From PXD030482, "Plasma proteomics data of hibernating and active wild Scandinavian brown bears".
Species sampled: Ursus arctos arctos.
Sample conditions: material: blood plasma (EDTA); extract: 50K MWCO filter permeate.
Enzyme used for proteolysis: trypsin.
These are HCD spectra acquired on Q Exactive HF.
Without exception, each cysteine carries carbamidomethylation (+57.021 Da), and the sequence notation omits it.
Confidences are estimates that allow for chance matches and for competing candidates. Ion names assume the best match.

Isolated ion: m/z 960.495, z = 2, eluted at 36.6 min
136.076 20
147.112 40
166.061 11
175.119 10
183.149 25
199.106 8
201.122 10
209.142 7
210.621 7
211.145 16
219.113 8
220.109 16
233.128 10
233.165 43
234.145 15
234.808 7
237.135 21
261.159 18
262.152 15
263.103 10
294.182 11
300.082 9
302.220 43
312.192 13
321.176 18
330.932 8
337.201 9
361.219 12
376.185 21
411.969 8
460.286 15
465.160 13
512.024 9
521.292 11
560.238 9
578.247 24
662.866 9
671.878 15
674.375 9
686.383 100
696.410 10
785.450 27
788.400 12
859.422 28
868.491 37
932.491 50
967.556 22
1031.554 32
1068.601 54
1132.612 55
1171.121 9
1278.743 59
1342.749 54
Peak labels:
686.383 → y6
1278.743 → y12-CH4SO
1132.612 → y10
1068.601 → y10-CH4SO
1342.749 → y12
932.491 → y8
233.165 → a2
868.491 → y8-CH4SO
1031.554 → y9
785.450 → y7
183.149 → internal PI-CO
578.247 → b5
967.556 → y9-CH4SO
376.185 → b3
261.159 → b2
211.145 → internal PI
262.152 → y2
460.286 → y4
671.878 → y12++
312.192 → internal PIT
465.160 → internal FDSD
361.219 → y3
294.182 → internal PIT-H2O
175.119 → y1
263.103 → internal FD
201.122 → internal TV
560.238 → b5-H2O
662.866 → y12-H2O++
Call: LFDSDPITVM(+15.99)VPEVVSR (confident, 99%)
Chemical formula: C85H138N20O28S | Explained intensity: 69% | Bond coverage: 12 of 16 | Residues the ladder does not order: L1-F2, S4-D5, P6-I7, P12-E13